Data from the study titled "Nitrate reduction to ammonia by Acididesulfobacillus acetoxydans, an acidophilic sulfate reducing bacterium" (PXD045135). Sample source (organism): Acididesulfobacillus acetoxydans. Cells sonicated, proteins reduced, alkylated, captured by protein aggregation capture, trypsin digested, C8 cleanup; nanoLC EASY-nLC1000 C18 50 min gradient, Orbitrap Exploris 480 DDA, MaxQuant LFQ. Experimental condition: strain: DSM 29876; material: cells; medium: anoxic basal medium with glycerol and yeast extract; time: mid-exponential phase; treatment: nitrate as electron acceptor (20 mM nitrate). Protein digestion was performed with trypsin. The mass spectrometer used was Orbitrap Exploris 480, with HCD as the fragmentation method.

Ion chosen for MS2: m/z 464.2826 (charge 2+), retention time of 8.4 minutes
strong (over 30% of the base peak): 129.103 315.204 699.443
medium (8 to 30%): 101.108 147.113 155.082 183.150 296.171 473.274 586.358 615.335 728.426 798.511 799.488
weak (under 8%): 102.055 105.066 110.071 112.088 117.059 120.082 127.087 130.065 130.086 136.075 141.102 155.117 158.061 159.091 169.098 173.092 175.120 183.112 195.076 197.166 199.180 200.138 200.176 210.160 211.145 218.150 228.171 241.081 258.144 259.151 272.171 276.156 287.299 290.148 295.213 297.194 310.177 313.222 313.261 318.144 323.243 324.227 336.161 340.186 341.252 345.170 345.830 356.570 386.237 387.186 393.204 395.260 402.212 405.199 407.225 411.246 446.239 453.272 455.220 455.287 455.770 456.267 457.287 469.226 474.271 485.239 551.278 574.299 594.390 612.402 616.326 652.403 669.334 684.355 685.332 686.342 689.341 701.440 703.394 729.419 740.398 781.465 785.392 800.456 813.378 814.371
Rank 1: KALPLEEK
Chance of being right: 55%
Close rivals: something else (45%)
Peak labels: [(101.108, "a1"), (102.055, "E immonium"), (129.103, "y1-18"), (130.086, "y1-17"), (147.113, "y1"), (183.112, "b2-17"), (200.138, "b2"), (258.144, "y2-18"), (276.156, "y2"), (295.213, "b3-18"), (313.222, "b3"), (387.186, "y3-18"), (405.199, "y3"), (455.770, "parent-17(2+)"), (615.335, "y5"), (652.403, "b6"), (728.426, "y6")]